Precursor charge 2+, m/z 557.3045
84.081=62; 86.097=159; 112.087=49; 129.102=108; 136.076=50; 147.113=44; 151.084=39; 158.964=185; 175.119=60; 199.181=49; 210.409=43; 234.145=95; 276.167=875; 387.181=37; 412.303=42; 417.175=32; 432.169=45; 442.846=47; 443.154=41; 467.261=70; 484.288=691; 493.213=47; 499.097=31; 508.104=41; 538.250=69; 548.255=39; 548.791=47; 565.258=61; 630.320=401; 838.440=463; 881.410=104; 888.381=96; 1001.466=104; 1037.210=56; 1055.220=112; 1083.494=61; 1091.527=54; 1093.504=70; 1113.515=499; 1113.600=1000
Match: RVIDPAADTR [90%]
Modified residues: none | Molecular formula: C46H80N16O16 | Calculated monoisotopic mass: 1112.5938 Da | Error: +0.6 ppm | Bonds covered: 3 of 9 | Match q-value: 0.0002 | Observed mass: 1112.594 Da | Order not fixed by the main ion series: R1-D4, P5-D8
Annotation: 86.097 = imm L/I, 112.087 = imm R-NH3, 175.119 = y1, 276.167 = y2, 467.261 = b4-NH3, 484.288 = b4, 548.791 = parent-NH3++, 630.320 = y6, 838.440 = b8, 1113.600 = parent

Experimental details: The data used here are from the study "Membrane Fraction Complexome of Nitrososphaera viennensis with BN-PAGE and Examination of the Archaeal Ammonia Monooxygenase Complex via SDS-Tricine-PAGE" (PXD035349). Sample species: Nitrososphaera viennensis EN76. Sample details: strain: EN76; material: membrane fraction; medium: freshwater medium with ammonium chloride and pyruvate; setting: continuous bioreactor culture; extract: n-dodecyl-beta-D-maltoside solubilised membrane proteins, gel bands. The peptides come from proteins digested with trypsin. Note that the instrument was Q Exactive HF. The software merged each recognised isotope cluster into one peak at charge 1.